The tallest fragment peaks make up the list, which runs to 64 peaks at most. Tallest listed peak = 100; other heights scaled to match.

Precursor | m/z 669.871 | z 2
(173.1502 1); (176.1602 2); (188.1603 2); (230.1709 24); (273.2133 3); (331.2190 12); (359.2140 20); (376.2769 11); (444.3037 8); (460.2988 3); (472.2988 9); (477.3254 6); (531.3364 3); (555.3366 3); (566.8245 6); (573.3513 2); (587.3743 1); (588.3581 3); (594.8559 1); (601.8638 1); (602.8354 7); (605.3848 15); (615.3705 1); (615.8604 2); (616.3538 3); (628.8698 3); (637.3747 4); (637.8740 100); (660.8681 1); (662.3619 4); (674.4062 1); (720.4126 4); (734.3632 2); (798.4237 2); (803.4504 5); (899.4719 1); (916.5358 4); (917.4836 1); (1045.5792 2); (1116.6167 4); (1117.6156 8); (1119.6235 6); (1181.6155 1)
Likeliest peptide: (tmt)-ELM(ox)DQTK(tmt) (0.50) or (tmt)-EIM(ox)DQTK(tmt) (0.50)
I/L variants: identical fragment masses.
Fragment annotation, assuming the first: 230.1709 = intact tag, 331.2190 = a1, 359.2140 = b1, 376.2769 = y1, 444.3037 = a2, 460.2988 = y2-17, 472.2988 = b2, 477.3254 = y2, 555.3366 = b3-64, 587.3743 = y3-18, 588.3581 = y3-17, 605.3848 = y3, 637.8740 = prec-64^2, 660.8681 = prec-18^2, 720.4126 = y4, 734.3632 = b4, 798.4237 = b5-64, 803.4504 = y5-64, 899.4719 = b6-64, 916.5358 = y6-64

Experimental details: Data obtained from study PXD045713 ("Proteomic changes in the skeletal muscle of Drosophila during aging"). Derived from Drosophila melanogaster. The sample was digested using trypsin. Instrument = Orbitrap Fusion; fragmentation = HCD.